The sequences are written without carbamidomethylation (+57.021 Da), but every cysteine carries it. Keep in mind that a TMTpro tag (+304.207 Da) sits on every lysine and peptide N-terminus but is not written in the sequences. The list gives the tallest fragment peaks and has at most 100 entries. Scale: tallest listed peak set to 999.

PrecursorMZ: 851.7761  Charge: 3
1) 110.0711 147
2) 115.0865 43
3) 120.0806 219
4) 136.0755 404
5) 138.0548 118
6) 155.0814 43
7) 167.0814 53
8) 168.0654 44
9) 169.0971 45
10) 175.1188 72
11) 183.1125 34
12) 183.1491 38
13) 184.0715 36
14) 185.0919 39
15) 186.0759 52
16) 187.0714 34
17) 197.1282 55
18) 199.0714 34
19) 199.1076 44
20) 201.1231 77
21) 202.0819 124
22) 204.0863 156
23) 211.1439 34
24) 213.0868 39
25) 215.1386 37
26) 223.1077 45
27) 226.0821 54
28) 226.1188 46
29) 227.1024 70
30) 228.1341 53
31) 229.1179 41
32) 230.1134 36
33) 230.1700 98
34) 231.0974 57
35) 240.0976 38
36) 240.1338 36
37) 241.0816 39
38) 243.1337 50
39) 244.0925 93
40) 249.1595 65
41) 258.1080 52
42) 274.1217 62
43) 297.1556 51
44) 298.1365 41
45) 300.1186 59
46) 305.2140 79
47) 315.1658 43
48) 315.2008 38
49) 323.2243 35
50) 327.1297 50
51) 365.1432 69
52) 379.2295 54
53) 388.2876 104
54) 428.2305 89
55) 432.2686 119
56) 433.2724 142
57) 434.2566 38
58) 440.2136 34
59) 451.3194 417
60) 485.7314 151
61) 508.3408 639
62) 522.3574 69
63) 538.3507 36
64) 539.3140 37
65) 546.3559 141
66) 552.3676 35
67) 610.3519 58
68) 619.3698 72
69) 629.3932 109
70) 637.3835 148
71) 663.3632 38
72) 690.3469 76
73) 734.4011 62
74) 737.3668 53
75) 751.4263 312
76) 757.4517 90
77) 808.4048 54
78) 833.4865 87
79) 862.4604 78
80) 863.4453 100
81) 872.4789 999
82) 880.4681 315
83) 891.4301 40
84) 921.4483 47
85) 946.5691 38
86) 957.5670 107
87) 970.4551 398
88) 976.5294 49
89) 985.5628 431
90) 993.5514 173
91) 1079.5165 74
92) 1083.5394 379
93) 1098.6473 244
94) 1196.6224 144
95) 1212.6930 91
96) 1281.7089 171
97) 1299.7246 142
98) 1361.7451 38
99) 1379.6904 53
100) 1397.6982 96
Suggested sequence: QLT[Phospho]QDLLNSYIENEGK (firm)
Mods: phosphorylation on T3
Monoisotopic mass: 2552.3020 Da
Precursor mass error: +1.7 ppm
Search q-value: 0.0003
Source protein: Heat shock 70 kDa protein 4L (Hspa4l, F7F2F3)
Protein positions: 770-785
Protein's organism: Rattus norvegicus
Order not fixed by the main ion series: T3-D5, N8-S9
Fragment matches: 136.0755 is Imm-Y | 184.0715 is NS-H2O internal | 187.0714 is EG internal | 201.1231 is DL-CO internal | 202.0819 is NS internal | 215.1386 is IE-CO internal | 228.1341 is LN internal | 229.1179 is DL internal | 243.1337 is IE internal | 244.0925 is QD internal | 297.1556 is LNS-H2O internal | 305.2140 is intact tag | 315.1658 is LNS internal | 365.1432 is NSY internal | 433.2724 is b1 | 451.3194 is y1 | 508.3408 is y2 | 546.3559 is b2 | 619.3698 is y3-H2O | 629.3932 is b3-H3PO4 | 637.3835 is y3 | 734.4011 is y4-NH3 | 751.4263 is y4 | 757.4517 is b4-H3PO4 | 862.4604 is y5-H2O | 863.4453 is y5-NH3 | 872.4789 is b5-H3PO4 | 880.4681 is y5 | 970.4551 is b5 | 976.5294 is y6-NH3 | 985.5628 is b6-H3PO4 | 993.5514 is y6 | 1083.5394 is b6 | 1098.6473 is b7-H3PO4 | 1196.6224 is b7 | 1212.6930 is b8-H3PO4 | 1299.7246 is b9-H3PO4 | 1379.6904 is b9-H2O | 1397.6982 is b9

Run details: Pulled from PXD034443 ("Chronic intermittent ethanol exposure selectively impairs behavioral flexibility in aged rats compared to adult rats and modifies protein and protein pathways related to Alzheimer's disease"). Sample from Rattus norvegicus. Digestion was done with trypsin. Instrument for these spectra: Q Exactive HF.